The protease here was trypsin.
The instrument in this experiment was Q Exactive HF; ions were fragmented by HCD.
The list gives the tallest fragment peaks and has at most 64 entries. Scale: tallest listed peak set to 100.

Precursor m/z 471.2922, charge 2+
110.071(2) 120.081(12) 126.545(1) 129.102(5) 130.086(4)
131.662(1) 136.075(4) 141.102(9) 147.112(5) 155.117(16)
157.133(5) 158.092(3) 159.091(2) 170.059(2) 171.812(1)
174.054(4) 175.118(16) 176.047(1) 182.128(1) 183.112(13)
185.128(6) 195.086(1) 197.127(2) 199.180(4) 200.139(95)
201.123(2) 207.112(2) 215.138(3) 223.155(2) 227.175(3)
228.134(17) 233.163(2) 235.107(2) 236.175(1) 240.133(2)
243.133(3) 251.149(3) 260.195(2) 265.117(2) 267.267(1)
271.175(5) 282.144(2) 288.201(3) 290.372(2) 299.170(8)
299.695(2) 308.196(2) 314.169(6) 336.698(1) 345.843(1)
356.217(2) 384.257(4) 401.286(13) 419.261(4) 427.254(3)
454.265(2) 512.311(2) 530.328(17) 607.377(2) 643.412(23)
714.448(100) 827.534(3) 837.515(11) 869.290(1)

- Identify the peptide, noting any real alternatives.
  1. NIAIELLR	confident

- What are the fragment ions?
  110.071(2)[?] 120.081(12)[?] 126.545(1)[?] 129.102(5)[?] 130.086(4)[?]
131.662(1)[?] 136.075(4)[?] 141.102(9)[?] 147.112(5)[?] 155.117(16)[?]
157.133(5)[int. IA-CO] 158.092(3)[y1-NH3] 159.091(2)[?] 170.059(2)[?] 171.812(1)[?]
174.054(4)[?] 175.118(16)[y1] 176.047(1)[?] 182.128(1)[?] 183.112(13)[?]
185.128(6)[int. IA] 195.086(1)[?] 197.127(2)[?] 199.180(4)[int. LL-CO] 200.139(95)[a2]
201.123(2)[?] 207.112(2)[?] 215.138(3)[int. IE-CO] 223.155(2)[?] 227.175(3)[int. LL]
228.134(17)[b2] 233.163(2)[?] 235.107(2)[?] 236.175(1)[?] 240.133(2)[?]
243.133(3)[int. IE] 251.149(3)[?] 260.195(2)[?] 265.117(2)[?] 267.267(1)[?]
271.175(5)[a3] 282.144(2)[b3-NH3] 288.201(3)[y2] 290.372(2)[?] 299.170(8)[b3]
299.695(2)[?] 308.196(2)[?] 314.169(6)[int. AIE] 336.698(1)[?] 345.843(1)[?]
356.217(2)[int. IEL] 384.257(4)[y3-NH3] 401.286(13)[y3] 419.261(4)[?] 427.254(3)[int. IAIE]
454.265(2)[?] 512.311(2)[?] 530.328(17)[y4] 607.377(2)[?] 643.412(23)[y5]
714.448(100)[y6] 827.534(3)[y7] 837.515(11)[?] 869.290(1)[?]

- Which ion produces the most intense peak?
  The ion at m/z 714.448 is y6, corresponding to the last 6 residues (AIELLR), charge 1+.